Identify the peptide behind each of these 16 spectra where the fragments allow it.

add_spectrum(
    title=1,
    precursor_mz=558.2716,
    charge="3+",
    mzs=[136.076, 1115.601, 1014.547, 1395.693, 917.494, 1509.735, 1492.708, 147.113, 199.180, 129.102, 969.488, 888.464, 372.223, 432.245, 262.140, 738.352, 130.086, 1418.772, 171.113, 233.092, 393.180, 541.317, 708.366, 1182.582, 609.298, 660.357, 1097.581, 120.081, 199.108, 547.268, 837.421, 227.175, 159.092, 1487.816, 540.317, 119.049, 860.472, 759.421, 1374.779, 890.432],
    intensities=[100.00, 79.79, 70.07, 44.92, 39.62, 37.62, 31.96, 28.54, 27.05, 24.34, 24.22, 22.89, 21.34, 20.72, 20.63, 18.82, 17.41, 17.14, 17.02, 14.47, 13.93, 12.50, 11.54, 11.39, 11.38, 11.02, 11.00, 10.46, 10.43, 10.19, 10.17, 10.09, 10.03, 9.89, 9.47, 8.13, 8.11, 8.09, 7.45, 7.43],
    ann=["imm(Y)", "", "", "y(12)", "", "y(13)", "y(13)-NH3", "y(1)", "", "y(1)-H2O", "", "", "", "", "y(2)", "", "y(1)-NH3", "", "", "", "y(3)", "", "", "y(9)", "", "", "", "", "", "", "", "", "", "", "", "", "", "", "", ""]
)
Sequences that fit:
* YNGGVLRDEYIMDK: 0.90
Modifications: none | Elemental formula: C73H113N19O24S | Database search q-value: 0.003 | Measured neutral mass: 1671.793 Da

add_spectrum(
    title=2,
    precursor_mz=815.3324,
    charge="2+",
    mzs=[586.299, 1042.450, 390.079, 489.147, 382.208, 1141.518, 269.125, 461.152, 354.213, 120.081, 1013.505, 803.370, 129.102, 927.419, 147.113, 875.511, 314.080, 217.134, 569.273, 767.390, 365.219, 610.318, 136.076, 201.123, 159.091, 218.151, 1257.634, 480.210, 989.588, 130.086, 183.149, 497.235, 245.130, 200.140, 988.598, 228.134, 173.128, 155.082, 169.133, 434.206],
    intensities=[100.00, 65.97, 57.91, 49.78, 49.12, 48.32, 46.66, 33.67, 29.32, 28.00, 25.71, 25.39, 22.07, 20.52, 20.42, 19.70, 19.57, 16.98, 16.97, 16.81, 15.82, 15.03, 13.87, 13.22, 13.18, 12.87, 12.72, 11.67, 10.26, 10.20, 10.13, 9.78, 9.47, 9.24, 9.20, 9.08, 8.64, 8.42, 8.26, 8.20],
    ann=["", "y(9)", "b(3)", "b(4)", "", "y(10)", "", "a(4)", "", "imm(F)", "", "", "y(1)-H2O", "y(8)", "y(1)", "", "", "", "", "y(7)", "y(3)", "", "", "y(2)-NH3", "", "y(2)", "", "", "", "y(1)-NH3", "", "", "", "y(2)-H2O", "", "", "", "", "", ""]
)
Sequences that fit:
* C[+39.9949]DMVVDC[+57.0215]SSDLFAK: 0.70
* something else: 0.30
Measured neutral mass: 1628.650 Da

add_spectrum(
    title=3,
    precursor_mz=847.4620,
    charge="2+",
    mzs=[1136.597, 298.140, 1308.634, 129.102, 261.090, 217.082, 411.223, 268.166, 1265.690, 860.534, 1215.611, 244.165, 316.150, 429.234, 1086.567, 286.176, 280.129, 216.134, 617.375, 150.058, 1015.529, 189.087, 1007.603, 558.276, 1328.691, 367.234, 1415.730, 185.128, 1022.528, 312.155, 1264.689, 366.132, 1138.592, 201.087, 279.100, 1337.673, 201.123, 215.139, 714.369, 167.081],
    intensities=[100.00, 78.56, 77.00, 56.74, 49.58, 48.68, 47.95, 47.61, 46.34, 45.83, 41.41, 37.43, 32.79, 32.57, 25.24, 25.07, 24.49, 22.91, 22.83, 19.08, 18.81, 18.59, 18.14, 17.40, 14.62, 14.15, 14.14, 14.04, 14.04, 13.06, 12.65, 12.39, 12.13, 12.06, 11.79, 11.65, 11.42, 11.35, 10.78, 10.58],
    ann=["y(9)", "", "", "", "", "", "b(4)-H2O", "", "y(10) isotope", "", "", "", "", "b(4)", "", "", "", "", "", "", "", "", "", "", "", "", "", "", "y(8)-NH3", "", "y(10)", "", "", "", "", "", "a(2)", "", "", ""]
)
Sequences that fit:
* LDLSKPISAWYMLR with an M+1 precursor: 0.50
* LDSLKPISAWYMLR with an M+1 precursor: 0.05
* something else: 0.45
These differ by one swap of neighbours.
Measured neutral mass: 1692.909 Da (M+1 peak)

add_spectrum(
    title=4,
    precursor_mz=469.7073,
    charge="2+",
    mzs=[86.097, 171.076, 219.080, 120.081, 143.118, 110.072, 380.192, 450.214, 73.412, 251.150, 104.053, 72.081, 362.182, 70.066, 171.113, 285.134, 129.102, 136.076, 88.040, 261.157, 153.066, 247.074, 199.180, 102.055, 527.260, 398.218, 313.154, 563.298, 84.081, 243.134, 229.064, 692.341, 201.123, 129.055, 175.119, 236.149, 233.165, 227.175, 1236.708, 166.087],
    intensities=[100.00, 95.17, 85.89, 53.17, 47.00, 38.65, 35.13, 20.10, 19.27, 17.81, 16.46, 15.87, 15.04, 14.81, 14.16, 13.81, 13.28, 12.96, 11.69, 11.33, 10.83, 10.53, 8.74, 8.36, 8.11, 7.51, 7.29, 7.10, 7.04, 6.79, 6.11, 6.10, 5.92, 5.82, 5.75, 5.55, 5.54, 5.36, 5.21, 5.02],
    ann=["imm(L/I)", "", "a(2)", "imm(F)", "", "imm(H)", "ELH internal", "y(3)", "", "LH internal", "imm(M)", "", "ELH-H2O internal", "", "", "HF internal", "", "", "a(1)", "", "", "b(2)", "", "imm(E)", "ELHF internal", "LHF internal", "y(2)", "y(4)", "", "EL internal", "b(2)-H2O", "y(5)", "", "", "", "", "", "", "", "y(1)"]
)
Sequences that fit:
* DMELHFF: 0.85
* something else: 0.15
Modifications: none | Elemental formula: C44H59N9O12S | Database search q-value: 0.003 | Measured neutral mass: 937.400 Da

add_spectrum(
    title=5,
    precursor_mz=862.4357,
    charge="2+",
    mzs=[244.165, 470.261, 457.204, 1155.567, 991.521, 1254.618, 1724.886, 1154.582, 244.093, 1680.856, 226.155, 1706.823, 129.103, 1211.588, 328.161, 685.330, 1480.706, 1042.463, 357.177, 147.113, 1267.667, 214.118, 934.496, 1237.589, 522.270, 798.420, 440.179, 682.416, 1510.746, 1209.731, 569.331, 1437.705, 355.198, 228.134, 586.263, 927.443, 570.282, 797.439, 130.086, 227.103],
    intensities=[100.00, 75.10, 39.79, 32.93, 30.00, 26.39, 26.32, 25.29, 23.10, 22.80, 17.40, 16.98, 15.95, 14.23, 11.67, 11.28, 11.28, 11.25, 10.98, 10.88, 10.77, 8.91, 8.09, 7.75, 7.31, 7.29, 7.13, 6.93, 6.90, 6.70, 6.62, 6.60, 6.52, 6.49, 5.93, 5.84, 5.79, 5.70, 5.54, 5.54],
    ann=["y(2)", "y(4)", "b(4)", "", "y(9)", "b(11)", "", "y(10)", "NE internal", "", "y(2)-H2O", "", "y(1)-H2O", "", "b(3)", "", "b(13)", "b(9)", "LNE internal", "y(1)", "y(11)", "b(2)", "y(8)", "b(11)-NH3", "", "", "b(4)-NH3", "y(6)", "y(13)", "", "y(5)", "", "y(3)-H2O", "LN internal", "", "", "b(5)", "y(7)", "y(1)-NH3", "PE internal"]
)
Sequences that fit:
* [+43.0058]-GLNELYGHDLVPEPK: 0.85
* something else: 0.15
Modifications: carbamylation on the N-terminus | Elemental formula: C77H118N20O25 | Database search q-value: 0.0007 | Measured neutral mass: 1722.857 Da

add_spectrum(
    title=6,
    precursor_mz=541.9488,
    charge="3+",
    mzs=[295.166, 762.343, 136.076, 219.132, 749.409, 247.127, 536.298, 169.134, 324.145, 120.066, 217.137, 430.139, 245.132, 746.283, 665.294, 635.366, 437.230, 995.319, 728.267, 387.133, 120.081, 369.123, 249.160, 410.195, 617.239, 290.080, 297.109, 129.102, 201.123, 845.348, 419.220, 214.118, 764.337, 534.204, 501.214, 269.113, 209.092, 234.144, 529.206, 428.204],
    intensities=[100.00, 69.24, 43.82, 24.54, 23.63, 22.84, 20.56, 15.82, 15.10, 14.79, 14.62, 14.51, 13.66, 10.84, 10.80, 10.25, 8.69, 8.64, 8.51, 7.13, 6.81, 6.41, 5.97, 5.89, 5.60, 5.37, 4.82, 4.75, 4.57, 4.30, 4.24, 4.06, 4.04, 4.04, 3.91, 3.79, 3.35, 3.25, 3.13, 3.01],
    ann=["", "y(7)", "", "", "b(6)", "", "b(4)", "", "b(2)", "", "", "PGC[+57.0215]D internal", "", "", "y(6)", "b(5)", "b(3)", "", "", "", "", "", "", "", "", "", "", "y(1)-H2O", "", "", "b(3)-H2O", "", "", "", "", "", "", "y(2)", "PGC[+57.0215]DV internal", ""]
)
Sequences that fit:
* HWLVVNIPGC[+57.0215]DVSK: 0.99
Modifications: carbamidomethylation on C10 | Elemental formula: C73H114N20O20S | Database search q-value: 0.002 | Measured neutral mass: 1622.825 Da

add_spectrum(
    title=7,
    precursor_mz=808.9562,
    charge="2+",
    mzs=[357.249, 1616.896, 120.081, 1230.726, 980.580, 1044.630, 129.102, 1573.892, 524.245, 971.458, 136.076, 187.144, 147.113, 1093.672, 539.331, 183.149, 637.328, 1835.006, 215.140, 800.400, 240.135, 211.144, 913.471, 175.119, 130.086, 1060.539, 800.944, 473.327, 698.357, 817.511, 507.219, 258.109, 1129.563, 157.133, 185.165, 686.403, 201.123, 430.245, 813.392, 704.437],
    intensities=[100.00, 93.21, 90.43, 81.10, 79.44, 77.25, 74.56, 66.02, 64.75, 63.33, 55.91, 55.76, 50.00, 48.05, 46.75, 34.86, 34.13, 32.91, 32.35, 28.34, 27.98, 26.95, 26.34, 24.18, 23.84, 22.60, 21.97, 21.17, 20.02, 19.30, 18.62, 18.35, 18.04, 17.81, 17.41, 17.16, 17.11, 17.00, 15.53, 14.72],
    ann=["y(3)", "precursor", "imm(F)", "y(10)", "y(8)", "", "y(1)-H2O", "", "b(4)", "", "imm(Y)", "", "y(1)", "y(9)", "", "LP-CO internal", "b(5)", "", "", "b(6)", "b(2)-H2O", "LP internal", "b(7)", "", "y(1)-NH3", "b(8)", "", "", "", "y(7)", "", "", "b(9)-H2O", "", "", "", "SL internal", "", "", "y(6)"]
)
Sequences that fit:
* [+43.0058]-TLEHIYLFSLPIK: 0.75
* something else: 0.25
Measured neutral mass: 1615.898 Da

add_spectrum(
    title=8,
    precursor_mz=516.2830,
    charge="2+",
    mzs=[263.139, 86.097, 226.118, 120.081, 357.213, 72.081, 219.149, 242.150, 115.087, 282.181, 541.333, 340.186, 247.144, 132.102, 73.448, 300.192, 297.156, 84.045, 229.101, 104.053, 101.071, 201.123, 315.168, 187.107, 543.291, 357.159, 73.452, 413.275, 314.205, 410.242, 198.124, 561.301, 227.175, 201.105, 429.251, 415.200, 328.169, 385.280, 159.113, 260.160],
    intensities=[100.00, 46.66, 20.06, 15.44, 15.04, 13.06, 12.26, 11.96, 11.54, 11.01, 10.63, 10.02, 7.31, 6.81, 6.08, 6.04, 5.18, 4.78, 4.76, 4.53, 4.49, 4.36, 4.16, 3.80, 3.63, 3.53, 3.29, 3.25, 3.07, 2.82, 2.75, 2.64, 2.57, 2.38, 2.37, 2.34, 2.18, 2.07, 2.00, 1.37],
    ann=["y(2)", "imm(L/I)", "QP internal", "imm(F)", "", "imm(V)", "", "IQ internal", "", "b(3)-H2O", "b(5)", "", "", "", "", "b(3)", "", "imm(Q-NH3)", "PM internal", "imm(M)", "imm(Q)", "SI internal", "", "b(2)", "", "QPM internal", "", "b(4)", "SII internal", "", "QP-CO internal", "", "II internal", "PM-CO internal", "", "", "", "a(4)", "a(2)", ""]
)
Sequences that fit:
* VSIIQPMPF: 0.98
Modifications: none | Elemental formula: C49H78N10O12S | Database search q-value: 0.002 | Measured neutral mass: 1030.551 Da

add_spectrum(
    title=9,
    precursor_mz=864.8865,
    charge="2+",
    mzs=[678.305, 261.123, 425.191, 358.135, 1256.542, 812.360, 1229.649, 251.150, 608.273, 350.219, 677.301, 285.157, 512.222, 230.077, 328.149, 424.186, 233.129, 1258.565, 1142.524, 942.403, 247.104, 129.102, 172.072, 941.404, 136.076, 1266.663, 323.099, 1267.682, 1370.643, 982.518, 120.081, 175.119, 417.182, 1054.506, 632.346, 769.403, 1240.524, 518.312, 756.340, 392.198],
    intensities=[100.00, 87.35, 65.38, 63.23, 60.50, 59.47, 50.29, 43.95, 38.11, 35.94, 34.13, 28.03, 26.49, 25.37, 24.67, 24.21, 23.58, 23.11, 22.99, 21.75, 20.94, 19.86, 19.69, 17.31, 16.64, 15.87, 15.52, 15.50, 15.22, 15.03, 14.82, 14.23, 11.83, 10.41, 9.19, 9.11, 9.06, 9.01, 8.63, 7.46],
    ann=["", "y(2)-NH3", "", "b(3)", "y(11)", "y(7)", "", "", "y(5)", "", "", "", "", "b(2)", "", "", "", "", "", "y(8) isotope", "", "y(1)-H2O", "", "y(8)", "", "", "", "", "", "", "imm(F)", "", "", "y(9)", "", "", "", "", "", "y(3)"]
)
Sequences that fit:
* DNQIDSLEGFSENMK with an M+2 precursor: 0.99
Modifications: none | Elemental formula: C71H111N19O29S | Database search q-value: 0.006 | Measured neutral mass: 1727.758 Da (M+2 peak)

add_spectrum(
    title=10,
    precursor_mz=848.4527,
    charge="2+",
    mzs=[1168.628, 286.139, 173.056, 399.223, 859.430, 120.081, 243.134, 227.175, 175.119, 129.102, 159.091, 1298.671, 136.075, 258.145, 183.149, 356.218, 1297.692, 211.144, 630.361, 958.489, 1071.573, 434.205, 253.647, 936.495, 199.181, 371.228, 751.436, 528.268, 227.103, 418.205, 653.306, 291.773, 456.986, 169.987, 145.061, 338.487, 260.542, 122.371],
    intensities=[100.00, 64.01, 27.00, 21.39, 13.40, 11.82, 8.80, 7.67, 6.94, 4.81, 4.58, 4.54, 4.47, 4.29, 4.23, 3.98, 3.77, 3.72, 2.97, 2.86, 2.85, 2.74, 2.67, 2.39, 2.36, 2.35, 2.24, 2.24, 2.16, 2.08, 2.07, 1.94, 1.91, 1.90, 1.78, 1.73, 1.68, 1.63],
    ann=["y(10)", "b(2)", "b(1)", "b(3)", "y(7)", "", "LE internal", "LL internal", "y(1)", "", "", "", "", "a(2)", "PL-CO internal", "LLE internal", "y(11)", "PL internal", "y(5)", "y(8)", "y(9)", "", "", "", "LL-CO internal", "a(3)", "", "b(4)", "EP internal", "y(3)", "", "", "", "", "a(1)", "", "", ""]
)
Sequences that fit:
* [+43.0058]-ELLEPLVNDVLNER: 0.90
Modifications: carbamylation on the N-terminus | Elemental formula: C73H122N20O26 | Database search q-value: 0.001 | Measured neutral mass: 1694.891 Da

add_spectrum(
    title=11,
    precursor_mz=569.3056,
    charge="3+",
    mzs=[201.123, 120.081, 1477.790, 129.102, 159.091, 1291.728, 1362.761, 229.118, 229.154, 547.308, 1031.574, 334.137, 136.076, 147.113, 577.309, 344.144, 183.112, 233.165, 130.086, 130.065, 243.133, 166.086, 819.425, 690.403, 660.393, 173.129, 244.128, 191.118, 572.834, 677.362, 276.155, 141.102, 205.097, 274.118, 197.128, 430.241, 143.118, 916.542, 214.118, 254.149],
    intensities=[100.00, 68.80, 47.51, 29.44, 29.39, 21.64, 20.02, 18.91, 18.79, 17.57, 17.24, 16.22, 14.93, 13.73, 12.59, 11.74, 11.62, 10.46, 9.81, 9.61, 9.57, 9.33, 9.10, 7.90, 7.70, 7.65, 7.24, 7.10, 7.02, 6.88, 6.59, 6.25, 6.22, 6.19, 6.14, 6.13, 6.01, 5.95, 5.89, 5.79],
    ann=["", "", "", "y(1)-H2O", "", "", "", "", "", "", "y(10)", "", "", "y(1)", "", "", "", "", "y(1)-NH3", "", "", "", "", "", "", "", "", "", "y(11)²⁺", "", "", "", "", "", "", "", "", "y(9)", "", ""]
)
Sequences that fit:
* TSLEEIDGQITTVLGK with an M+2 precursor: 0.75
* something else: 0.25
Measured neutral mass: 1704.895 Da (M+2 peak)

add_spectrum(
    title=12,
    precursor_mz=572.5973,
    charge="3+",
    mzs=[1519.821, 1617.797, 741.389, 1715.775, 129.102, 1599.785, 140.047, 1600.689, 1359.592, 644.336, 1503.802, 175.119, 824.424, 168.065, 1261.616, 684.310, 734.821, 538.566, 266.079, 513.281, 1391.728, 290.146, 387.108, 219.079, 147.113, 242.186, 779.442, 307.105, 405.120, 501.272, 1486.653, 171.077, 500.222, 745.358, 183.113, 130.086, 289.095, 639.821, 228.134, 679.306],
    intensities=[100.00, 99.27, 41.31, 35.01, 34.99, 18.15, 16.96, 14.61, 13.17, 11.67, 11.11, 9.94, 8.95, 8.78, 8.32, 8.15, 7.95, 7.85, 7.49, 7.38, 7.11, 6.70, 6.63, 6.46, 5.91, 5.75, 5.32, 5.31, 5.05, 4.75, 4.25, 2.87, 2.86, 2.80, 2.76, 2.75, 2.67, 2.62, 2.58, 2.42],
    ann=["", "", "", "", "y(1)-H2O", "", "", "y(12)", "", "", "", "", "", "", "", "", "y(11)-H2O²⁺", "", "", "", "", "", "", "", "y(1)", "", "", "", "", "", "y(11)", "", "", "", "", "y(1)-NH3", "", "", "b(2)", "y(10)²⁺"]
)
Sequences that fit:
* LNEC[+57.0215]QNKDNQWHK with an M+2 precursor: 0.65
* something else: 0.35
Measured neutral mass: 1714.770 Da (M+2 peak)

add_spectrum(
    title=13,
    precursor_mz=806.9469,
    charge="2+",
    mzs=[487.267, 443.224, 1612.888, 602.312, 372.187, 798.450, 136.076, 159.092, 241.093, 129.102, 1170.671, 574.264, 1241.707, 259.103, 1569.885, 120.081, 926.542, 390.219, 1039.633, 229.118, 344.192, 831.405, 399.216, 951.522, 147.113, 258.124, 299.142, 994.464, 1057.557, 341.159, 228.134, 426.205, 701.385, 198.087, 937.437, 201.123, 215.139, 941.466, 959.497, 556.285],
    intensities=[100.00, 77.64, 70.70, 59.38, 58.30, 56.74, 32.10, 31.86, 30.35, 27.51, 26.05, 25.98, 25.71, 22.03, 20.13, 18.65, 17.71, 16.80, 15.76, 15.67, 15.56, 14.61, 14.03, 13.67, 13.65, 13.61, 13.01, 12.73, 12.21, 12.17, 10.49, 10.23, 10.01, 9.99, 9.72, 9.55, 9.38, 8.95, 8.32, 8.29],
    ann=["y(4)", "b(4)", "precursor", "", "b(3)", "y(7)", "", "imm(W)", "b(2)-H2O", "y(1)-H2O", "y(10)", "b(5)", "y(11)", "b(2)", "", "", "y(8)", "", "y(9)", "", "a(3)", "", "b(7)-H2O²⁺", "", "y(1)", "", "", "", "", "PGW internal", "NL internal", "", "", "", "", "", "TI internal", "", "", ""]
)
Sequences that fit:
* [+43.0058]-TNLAMLKPTIPGWK: 0.90
Modifications: carbamylation on the N-terminus | Elemental formula: C74H121N19O19S | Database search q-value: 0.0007 | Measured neutral mass: 1611.879 Da

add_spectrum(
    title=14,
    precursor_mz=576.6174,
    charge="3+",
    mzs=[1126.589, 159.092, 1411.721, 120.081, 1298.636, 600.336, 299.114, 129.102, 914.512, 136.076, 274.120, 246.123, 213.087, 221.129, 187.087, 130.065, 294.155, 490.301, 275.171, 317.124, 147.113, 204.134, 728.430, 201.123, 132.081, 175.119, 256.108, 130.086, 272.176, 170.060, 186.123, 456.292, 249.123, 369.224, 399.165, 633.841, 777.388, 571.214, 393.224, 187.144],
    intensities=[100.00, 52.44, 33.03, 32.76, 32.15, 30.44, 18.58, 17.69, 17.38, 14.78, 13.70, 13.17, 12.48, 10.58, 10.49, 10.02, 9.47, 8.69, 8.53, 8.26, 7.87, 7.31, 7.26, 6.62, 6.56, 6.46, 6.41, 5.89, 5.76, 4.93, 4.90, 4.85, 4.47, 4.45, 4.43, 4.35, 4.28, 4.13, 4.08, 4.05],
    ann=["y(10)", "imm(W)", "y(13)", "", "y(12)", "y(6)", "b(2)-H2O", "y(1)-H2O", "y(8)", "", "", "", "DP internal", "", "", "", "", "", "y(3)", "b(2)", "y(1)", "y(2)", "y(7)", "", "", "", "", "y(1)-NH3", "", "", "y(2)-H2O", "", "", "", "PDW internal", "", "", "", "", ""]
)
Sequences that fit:
* [+43.0058]-SWLGDPDWKPEVAGK: 0.85
* something else: 0.15
Modifications: carbamylation on the N-terminus | Elemental formula: C79H114N20O24 | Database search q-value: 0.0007 | Measured neutral mass: 1726.830 Da

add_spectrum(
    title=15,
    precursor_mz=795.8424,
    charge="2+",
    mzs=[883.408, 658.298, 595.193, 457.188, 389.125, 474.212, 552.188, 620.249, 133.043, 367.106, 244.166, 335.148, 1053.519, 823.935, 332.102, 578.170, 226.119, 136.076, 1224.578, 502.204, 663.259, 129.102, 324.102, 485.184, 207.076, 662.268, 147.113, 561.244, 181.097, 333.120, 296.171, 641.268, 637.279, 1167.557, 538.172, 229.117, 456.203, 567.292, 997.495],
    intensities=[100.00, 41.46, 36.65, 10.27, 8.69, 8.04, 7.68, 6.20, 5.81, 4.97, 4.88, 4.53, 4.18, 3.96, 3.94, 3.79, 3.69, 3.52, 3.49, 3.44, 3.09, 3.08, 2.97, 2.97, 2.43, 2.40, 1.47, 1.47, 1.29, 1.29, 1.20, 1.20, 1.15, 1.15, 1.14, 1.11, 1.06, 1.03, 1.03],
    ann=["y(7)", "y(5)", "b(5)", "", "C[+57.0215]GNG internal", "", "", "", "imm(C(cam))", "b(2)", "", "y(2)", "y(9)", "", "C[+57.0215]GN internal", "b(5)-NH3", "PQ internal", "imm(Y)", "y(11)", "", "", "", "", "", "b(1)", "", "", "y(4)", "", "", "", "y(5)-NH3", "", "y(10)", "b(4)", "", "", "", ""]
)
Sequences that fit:
* [+43.0058]-YC[+57.0215]GNGIPQPPEC[+57.0215]R: 0.90
Modifications: carbamylation on the N-terminus, carbamidomethylation on C2 and carbamidomethylation on C12 | Elemental formula: C65H99N21O22S2 | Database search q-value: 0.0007 | Measured neutral mass: 1589.670 Da

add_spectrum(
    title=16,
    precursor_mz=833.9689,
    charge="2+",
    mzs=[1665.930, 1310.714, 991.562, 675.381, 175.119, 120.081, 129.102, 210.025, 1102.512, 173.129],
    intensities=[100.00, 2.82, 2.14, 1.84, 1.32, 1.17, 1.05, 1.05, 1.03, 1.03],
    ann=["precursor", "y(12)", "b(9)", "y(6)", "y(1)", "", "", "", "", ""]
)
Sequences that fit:
* LLELGPRPDVATQTR with an M+1 precursor: 0.60
* something else: 0.40
Measured neutral mass: 1665.923 Da (M+1 peak)

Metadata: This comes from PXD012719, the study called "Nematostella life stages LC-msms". Taxon: Nematostella vectensis. The peptides result from digestion with trypsin. Instrument used: Q Exactive. Peaks come from MaxQuant's processed lists, in which most multiply charged fragments are given as 1+.